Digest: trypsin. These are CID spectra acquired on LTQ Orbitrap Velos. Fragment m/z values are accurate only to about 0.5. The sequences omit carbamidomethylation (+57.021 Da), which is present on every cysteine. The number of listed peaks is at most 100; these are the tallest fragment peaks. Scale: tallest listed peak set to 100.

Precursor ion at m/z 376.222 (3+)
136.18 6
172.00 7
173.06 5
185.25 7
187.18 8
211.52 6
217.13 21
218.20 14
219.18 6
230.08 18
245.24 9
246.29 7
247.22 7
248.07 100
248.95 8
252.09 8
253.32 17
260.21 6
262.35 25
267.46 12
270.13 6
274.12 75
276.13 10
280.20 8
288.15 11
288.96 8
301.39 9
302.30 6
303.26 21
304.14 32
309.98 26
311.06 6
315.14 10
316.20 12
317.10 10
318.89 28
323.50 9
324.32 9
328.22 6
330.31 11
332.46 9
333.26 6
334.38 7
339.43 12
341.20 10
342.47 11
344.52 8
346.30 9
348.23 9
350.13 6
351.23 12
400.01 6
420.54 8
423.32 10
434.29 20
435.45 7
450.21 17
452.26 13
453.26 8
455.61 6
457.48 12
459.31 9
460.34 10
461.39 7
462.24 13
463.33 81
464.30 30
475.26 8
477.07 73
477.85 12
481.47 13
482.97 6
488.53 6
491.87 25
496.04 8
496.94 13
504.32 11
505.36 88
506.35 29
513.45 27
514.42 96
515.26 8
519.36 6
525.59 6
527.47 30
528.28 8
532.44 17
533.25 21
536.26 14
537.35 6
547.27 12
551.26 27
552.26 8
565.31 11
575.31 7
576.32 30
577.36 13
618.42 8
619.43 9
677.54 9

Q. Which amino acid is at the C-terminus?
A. K = lysine.

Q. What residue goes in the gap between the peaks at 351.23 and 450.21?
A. Gap: 98.98 | Match: valine (V) | Residue mass: 99.07

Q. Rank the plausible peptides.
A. VNHVTLSQPK(+4) (very high)

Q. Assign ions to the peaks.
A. 248.07 (y2); 276.13 (b5²⁺); 339.43 (y6²⁺); 351.23 (b3); 450.21 (b4); 457.48 (y8²⁺); 463.33 (y4); 464.30 (y4 13C); 514.42 (y9²⁺); 551.26 (b5); 552.26 (b5 13C); 576.32 (y5); 577.36 (y5 13C)

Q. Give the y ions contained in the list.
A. y2, y4, y5, y6, y8 and y9.

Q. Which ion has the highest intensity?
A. The ion y2 gives the peak at m/z 248.07; it corresponds to the last 2 residues (PK), charge 1+.